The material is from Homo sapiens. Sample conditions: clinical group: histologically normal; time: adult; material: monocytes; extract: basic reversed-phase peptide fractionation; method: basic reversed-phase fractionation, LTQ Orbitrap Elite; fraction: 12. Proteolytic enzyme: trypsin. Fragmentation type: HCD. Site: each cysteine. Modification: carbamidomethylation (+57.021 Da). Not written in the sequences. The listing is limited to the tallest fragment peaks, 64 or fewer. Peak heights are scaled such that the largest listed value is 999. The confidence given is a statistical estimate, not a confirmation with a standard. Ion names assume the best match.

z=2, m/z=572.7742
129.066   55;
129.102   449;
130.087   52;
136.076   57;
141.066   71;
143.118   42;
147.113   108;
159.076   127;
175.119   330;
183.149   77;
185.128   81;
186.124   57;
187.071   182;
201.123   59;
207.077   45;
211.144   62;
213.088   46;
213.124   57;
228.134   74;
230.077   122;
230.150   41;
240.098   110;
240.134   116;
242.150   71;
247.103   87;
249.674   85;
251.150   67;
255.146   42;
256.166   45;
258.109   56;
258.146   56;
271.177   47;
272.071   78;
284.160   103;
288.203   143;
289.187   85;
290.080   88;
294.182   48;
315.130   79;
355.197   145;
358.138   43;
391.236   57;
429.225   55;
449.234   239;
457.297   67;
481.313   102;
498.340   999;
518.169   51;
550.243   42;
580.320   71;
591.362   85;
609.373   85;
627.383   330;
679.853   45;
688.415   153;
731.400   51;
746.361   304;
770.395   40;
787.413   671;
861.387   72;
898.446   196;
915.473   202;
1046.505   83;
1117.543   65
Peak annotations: y1 175.119, PI-28 internal 183.149, PI internal 211.144, b2 230.077, EQ-18 internal 240.098, y4^2+ 249.674, EQ internal 258.109, y2-17 271.177, CE-18 internal 272.071, y2 288.203, CE internal 290.080, b3 358.138, y7-18^2+ 449.234, y4-17 481.313, y4 498.340, b4 518.169, y5-18 609.373, y5 627.383, y6-17 770.395, y6 787.413, y7-17 898.446, y7 915.473
Plausible peptides:
1. (carb)-GEQCEPILR: secure, 99%
Molecular formula: C46H77N15O17S
Theoretical neutral mass: 1143.5343 Da
Error: -0.4 ppm
Explained intensity: 53%
Protein: Dedicator of cytokinesis protein 2 (DOCK2, Q92608)
Residues: 727-735
Organism: Homo sapiens
Order not shown by the fragments: G1-E2, P6-I7